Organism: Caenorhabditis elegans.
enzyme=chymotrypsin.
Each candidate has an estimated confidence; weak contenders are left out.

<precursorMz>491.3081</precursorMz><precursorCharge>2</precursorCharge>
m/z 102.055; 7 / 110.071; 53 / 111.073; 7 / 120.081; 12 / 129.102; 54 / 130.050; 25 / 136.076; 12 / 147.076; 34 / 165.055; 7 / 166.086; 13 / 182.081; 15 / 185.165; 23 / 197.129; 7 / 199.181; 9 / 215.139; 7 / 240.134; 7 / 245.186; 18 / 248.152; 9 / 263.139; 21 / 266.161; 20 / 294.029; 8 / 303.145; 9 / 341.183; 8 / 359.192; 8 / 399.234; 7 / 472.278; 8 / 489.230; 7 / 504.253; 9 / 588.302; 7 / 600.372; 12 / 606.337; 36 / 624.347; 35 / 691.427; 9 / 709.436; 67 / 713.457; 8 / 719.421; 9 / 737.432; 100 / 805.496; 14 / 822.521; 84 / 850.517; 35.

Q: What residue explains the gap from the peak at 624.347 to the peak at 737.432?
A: The interval measures 113.085 and matches leucine or isoleucine (L/I), residue mass 113.084.

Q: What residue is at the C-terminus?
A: It is leucine or isoleucine (L/I).

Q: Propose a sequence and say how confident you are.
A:
1) HKTKEIIL [very strong]

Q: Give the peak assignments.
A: 102.055 -> imm(E); 110.071 -> imm(H); 111.073 -> imm(H) iso1; 245.186 -> y2; 266.161 -> b2; 341.183 -> internal TKE-H2O; 359.192 -> internal TKE; 472.278 -> internal TKEI; 606.337 -> b5-H2O; 624.347 -> b5; 709.436 -> a6; 719.421 -> b6-H2O; 737.432 -> b6; 822.521 -> a7; 850.517 -> b7

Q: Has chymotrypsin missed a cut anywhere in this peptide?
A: Count: 0.